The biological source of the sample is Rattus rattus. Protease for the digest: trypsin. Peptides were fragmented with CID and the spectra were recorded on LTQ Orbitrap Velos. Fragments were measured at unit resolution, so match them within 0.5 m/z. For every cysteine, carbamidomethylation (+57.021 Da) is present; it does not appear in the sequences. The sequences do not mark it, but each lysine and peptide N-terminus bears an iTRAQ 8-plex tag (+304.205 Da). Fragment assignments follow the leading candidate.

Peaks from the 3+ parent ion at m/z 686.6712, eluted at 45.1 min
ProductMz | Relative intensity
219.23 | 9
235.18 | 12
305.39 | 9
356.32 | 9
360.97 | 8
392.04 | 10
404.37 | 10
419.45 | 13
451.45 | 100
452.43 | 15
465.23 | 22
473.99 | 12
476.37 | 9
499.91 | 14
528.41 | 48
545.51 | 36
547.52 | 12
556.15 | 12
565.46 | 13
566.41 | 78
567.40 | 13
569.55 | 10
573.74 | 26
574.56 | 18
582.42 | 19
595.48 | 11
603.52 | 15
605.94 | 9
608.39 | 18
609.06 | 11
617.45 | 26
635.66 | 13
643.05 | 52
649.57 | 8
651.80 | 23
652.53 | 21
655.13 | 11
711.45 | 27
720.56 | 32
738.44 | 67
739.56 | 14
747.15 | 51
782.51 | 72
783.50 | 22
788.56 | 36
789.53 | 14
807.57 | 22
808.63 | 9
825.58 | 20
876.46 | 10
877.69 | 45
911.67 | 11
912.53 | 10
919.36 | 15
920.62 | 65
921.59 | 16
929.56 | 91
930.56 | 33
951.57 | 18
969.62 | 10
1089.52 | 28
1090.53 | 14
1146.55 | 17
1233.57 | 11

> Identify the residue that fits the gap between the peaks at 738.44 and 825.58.
A gap of 87.14 fits serine (S), residue mass 87.03.

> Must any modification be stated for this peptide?
No modifications to list.

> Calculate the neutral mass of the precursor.
With 1.00728 as the proton mass, (m/z − 1.00728) × 3 = 2056.992 Da.

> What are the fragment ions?
  451.45 y1
  566.41 y2
  738.44 y4
  825.58 y5
  969.62 y7
  419.45 b1
  582.42 b2
  711.45 b3
  782.51 b4
  929.56 b5
  1089.52 b6
  545.51 b6^2
  1146.55 b7
  1233.57 b8
  617.45 b8^2
  747.15 b11^2
  807.57 y5-H2O
  951.57 y7-H2O
  608.39 b8-H2O^2
  452.43 y1 M+1
  567.40 y2 M+1
  739.56 y4 M+1
  783.50 b4 M+1
  808.63 y5-H2O M+1
  930.56 b5 M+1
  1090.53 b6 M+1

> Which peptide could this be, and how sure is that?
NYEAFCGSSATDK 99%

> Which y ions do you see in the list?
y1, y2, y4, y5 and y7.

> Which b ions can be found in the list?
b1, b2, b3, b4, b5, b6, b7, b8 and b11.

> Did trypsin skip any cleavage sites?
No site was missed.